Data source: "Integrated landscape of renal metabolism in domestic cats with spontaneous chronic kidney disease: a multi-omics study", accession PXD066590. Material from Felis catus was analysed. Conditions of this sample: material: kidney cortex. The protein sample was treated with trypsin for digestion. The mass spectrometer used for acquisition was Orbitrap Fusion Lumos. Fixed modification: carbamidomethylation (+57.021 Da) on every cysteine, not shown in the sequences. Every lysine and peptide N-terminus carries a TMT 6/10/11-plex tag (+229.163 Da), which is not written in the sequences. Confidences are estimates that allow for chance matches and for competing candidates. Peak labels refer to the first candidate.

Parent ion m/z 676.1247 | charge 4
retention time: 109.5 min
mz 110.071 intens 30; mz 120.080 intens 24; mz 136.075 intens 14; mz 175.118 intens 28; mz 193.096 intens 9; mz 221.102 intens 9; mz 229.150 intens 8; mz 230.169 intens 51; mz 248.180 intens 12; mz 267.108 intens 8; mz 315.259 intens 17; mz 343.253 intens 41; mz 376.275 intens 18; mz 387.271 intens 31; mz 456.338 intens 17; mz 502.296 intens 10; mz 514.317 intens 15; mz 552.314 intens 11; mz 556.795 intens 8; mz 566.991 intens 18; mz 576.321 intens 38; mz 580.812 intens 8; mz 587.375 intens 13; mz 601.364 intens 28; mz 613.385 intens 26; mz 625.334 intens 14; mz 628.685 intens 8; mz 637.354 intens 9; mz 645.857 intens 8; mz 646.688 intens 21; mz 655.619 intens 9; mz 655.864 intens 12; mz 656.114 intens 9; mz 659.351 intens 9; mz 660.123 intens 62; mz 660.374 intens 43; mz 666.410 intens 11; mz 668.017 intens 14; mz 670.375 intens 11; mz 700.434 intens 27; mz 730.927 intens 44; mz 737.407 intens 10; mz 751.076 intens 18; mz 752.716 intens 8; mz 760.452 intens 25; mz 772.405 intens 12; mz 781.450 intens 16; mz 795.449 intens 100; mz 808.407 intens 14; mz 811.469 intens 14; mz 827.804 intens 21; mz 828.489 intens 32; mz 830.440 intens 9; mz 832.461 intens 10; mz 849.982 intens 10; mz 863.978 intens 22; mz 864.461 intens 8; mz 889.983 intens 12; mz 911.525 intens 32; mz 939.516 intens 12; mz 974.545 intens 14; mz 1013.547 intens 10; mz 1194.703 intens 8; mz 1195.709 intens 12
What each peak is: 175.118 is y(1) +R, 387.271 is y(3) +LV, 502.296 is y(4) +D, 601.364 is y(5) +V, 700.434 is y(6) +V, 828.489 is y(7) +Q, 556.795 is y(9)(2+) +HM[+15.9949], 864.461 is y(12)(2+) +KEE, 343.253 is b(1) +I, 514.317 is b(3) +NG, 613.385 is b(4) +V, 760.452 is b(5) +F, 974.545 is b(7) +VD, 666.410 is b(8)(2+) +K, 730.927 is b(9)(2+) +E, 795.449 is b(10)(2+) +E, 863.978 is b(11)(2+) +H, 576.321 is b(11)(3+), 625.334 is b(12)(3+) +M[+15.9949], 668.017 is b(13)(3+) +Q, 772.405 is b(16)(3+) +VVD, 811.469 is y(7)-NH3, 911.525 is y(8)-CH4SO, 832.461 is y(12)-CH4SO(2+), 315.259 is a(1), 660.123 is parent-CH4SO(4+), 267.108 is int EH, 110.071 is immonium H, 120.080 is immonium F, 230.169 is whole tag, 660.374 is parent-CH4SO(4+)+i
Shortlist:
  INGVFVDKEEHM[+15.9949]QVVDLVR (confidence 99%)
Mods: oxidation on M12
Formula: C114[13C]8H199N29[15N]2O35S
Calculated monoisotopic mass: 2700.4675 Da
Explained intensity: 68%
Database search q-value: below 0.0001
Protein match: PDZ domain-containing protein (PDZK1, A0ABI7ZKX1)
Organism: Felis catus